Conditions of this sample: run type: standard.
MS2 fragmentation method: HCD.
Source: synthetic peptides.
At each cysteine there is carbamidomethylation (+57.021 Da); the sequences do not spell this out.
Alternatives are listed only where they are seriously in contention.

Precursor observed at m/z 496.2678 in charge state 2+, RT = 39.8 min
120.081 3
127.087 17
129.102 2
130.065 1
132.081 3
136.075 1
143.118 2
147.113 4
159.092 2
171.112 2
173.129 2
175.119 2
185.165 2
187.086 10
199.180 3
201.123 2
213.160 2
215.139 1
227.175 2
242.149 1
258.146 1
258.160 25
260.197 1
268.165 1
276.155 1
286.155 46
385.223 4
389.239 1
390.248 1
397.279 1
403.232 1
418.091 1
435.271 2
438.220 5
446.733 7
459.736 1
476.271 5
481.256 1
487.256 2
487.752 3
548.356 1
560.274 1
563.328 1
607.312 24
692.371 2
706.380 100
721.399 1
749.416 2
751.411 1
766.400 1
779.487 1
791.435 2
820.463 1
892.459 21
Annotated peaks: 706.380 -> y6; 286.155 -> b2; 258.160 -> a2; 607.312 -> y5; 892.459 -> y7; 446.733 -> y7^2+; 476.271 -> y4; 438.220 -> y7-NH3^2+; 385.223 -> b3; 147.113 -> y1; 487.752 -> parent-NH3^2+; 173.129 -> int(SL-CO); 201.123 -> int(SL); 159.092 -> W immonium; 129.102 -> y1-H2O; 276.155 -> y2; 389.239 -> y3; 258.146 -> y2-H2O
Shortlist:
  VWVMSLEK - 0.99
Modified residues: none | Chemical formula: C46H74N10O12S | Precursor mass error: +0.2 ppm | Intensity explained: 76% | Order taken from the database: none